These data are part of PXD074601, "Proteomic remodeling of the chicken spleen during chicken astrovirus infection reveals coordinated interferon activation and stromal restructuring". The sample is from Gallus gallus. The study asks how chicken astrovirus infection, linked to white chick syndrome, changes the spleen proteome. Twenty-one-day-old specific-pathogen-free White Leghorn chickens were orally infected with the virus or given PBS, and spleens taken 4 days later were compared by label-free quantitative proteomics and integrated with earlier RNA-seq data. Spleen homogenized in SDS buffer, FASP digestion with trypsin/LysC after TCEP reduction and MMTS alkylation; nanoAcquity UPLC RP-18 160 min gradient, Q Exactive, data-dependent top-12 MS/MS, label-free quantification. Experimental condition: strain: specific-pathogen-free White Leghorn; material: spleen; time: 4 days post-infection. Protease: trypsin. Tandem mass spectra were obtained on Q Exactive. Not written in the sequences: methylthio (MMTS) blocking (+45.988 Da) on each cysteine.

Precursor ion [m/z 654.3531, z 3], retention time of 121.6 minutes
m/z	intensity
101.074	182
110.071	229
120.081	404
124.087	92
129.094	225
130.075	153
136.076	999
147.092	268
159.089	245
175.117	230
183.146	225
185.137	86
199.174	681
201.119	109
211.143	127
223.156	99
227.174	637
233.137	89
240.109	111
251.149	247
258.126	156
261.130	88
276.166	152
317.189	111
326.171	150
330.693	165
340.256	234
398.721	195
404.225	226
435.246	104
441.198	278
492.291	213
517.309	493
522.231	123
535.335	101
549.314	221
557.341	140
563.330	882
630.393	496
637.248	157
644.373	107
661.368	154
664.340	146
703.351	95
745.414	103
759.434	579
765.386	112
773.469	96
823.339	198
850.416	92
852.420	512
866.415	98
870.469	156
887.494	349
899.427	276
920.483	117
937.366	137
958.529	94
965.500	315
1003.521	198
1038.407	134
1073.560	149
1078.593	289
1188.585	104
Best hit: HLLQAPLDDAQEILQTR
Reliability: very strong
Modified residues: none
Theoretical neutral mass: 1960.0378 Da
Mass error: -0.2 ppm
Explained intensity: 40%
Bonds covered: 14 of 16
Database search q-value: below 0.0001
Residues the ladder does not order: H1-L2, L3-Q4
Matched peaks: 110.071 (imm(H)), 130.075 (y2-17^2), 175.117 (y1), 223.156 (a2), 233.137 (b2-18), 251.149 (b2), 276.166 (y2), 326.171 (int(PLD)), 330.693 (b6^2), 404.225 (y3), 435.246 (y7-18^2), 441.198 (int(PLDD)), 492.291 (b4), 517.309 (y4), 535.335 (a5), 563.330 (b5), 630.393 (y5), 759.434 (y6), 773.469 (b7), 887.494 (y7), 958.529 (y8), 1003.521 (b9), 1073.560 (y9), 1188.585 (y10)